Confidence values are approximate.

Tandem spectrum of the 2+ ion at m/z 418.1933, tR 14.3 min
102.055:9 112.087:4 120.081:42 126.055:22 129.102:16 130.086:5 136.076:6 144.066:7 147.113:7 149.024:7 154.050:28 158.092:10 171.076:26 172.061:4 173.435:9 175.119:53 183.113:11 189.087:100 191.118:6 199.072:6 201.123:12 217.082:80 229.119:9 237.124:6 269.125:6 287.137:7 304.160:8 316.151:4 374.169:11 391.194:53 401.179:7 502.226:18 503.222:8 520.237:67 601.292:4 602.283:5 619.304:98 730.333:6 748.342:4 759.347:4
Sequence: SEVESER, probability 0.99
Formula: C32H54N10O16
Mass error: +0.1 ppm
Matched intensity: 72%
Cleavages seen: 6 of 6
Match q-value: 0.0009
Precursor neutral mass: 834.372 Da
Stretches of unproven order: none
Annotation: 189.087 a2; 619.304 y5; 217.082 b2; 520.237 y4; 175.119 y1; 391.194 y3; 502.226 y4-H2O; 201.123 internal-EV-CO; 374.169 y3-NH3; 158.092 y1-NH3; 102.055 immonium E; 229.119 internal-EV; 304.160 y2; 287.137 y2-NH3; 730.333 y6-H2O; 199.072 b2-H2O; 602.283 y5-NH3; 748.342 y6; 112.087 immonium R-NH3; 316.151 b3; 601.292 y5-H2O

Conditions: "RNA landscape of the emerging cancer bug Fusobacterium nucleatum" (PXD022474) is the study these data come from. The sample was obtained from Fusobacterium nucleatum subsp. nucleatum ATCC 23726. Experimental condition: strain: ATCC 23726. Protein cleavage by trypsin. Fragmentation: HCD; instrument: Orbitrap Fusion.